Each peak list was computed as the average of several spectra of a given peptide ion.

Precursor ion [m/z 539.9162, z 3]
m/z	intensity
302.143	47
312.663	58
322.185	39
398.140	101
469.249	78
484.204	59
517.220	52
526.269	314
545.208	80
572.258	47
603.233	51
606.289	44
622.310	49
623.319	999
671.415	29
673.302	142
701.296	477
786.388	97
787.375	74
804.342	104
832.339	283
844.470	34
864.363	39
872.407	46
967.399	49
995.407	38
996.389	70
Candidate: MEHFGVMYPGFFR (near certain, 99%)
Mods: none
Chemical formula: C77H104N18O17S2
Theoretical neutral mass: 1616.7268 Da
Share of listed intensity explained: 84%
Protein: Maturase K (matK, P48190)
Order not shown by the fragments: M1-H3, G5-V6, F12-R13
Identified fragments:
int(PGF)	302.143
y2	322.185
b3	398.140
y3	469.249
a4	517.220
y4	526.269
b4	545.208
y5-17	606.289
y5	623.319
a6	673.302
b6	701.296
y6	786.388
a7	804.342
b7	832.339
a8	967.399
b8	995.407

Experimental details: The sample comes from Zea mays. These are CID spectra.